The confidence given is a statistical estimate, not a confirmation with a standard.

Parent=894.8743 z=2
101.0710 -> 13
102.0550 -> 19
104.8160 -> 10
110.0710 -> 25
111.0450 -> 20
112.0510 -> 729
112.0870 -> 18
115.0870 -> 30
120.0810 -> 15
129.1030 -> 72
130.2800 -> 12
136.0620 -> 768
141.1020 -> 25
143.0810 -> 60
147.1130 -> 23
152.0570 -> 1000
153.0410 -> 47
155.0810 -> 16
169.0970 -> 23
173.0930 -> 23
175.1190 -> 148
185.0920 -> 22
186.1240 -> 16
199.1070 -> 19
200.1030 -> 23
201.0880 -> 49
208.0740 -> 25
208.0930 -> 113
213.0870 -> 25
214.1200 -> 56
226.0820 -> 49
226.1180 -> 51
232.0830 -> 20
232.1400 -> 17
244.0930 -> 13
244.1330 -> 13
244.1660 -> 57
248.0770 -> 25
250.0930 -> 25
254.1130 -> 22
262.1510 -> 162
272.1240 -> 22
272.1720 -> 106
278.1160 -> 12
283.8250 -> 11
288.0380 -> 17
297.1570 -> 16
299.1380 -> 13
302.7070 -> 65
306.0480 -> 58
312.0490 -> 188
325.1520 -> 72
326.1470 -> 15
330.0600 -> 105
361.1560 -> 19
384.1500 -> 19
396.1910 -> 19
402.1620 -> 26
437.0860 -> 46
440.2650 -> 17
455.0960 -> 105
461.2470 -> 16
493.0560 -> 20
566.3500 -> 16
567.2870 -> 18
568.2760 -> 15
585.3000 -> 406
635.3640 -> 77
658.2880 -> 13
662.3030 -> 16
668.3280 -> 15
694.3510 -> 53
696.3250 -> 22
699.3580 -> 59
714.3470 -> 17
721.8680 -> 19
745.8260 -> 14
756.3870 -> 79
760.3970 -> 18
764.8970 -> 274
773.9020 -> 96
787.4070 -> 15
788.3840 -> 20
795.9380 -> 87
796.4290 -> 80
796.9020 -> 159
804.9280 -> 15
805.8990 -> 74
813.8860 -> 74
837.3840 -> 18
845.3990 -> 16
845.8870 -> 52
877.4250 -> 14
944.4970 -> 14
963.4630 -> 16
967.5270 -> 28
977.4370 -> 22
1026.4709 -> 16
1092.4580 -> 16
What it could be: {"NVM(+15.99)IRS(+79.97)PT(+79.97)EPPESR": "near certain"}
PTMs: oxidation on M3, phosphorylation on S6 and phosphorylation on T8
Bond coverage: 6 of 13
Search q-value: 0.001
Measured neutral mass: 1787.734 Da
Peak annotations: y1 at 175.1190; y2 at 262.1510; y5 at 585.3000; y6 at 714.3470; b2 at 214.1200; b3 at 361.1560; y5-H2O at 567.2870; y5-NH3 at 568.2760; y6-H2O at 696.3250; b3-CH4SO at 297.1570; b6-H3PO4 at 699.3580; b7-H3PO4 at 796.4290; b8-H3PO4 at 977.4370; a2 at 186.1240; prec-H3PO4^2+ at 845.8870; E immonium at 102.0550; R-NH3 immonium at 112.0870

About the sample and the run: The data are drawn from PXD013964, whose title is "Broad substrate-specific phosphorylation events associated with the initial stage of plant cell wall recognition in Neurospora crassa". The sample was obtained from Neurospora crassa. Experimental condition: strain: FGSC 2489; genotype: wild type; medium: Vogel's salts, pre-grown on 2% sucrose; treatment: glucomannodextrins; dose: 2 mM; time: 2 minute; extract: IMAC phosphopeptide enrichment. Cleaved with trypsin. Instrument used: Q Exactive.